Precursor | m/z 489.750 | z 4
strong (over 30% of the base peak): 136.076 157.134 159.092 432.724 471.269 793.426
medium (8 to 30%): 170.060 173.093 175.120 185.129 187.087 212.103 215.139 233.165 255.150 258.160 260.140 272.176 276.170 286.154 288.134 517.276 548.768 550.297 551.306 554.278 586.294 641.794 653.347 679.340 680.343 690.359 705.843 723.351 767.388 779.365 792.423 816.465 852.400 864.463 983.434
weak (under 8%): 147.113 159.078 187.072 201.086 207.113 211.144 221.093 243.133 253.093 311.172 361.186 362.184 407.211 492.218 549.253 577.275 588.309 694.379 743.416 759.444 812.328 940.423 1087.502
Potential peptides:
#1 VWIFKGEIMEHDPQAR | 0.99
Mods: none; Matched intensity: 34%; Backbone bonds with an ion: 11 of 15; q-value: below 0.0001; Protein: Small ribosomal subunit protein uS3 (rpsC, A1B033); Position in protein: 200-215; Neutral mass: 1954.971 Da
Peak labels: 471.269 = y4, 159.092 = imm. W, 258.160 = a2, 641.794 = y11²⁺, 175.120 = y1, 286.154 = b2, 705.843 = y12²⁺, 586.294 = y5, 779.365 = y13²⁺, 723.351 = y6, 983.434 = y8, 852.400 = y7, 548.768 = y9²⁺, 362.184 = y6²⁺, 492.218 = y8²⁺

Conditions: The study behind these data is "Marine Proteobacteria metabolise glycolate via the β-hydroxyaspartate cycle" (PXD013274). The biological source of the sample is Paracoccus denitrificans PD1222. The sample: strain: PD1222; material: cells; time: mid-exponential phase; extract: SDS lysate, tryptic peptides (SP3). Protein digestion was performed with trypsin. The experiment used Q Exactive as its mass spectrometer.